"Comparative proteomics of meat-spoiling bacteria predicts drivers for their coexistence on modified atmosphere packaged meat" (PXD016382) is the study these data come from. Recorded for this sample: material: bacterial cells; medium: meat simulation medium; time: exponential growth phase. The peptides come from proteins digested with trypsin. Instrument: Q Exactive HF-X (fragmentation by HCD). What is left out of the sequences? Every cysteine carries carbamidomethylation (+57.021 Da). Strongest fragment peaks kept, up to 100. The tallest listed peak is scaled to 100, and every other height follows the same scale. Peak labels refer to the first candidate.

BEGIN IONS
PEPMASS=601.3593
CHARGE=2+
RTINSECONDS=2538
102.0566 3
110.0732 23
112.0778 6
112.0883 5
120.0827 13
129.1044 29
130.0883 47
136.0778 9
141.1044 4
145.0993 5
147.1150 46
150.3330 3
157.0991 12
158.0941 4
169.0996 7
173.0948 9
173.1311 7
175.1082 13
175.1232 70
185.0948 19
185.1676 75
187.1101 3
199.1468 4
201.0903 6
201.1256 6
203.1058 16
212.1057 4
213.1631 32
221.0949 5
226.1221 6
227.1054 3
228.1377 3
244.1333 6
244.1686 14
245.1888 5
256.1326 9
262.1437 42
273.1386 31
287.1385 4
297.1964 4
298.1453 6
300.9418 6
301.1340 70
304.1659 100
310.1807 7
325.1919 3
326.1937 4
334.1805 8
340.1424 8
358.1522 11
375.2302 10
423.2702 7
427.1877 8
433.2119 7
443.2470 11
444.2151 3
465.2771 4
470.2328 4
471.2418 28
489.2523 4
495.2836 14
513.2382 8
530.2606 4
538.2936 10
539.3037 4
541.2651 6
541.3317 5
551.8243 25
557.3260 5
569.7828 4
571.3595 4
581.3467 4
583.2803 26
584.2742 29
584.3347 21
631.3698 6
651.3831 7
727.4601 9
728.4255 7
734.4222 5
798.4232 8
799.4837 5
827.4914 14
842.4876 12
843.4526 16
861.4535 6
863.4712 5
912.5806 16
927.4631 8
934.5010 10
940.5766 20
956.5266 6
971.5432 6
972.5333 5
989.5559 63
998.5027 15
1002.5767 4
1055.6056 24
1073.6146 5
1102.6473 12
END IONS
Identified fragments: y1 +K (147.1150), y2 +D (262.1437), y3 +I (375.2302), y5 +PV (571.3595), y6 +R (727.4601), y7 +D (842.4876), y8 +F (989.5559), y8++ (495.2836), y9 +L (1102.6473), y9++ (551.8243), b2 +VL (213.1631), b5 +FDR (631.3698), b6 +P (728.4255), b7 +V (827.4914), b8 +I (940.5766), b9 +D (1055.6056), y1-H2O (129.1044), y1-NH3 (130.0883), y2-H2O (244.1333), y8-H2O (971.5432), y8-NH3 (972.5333), a2 (185.1676), a8 (912.5806), immonium R-NH3 (112.0883), immonium F (120.0827)
Proposed peptide: VLFDRPVIDK
Reliability: 99%
Modified residues: none; Molecular formula: C56H92N14O15; Calculated monoisotopic mass: 1200.6867 Da; Share of listed intensity explained: 39%; Precursor neutral mass: 1200.704 Da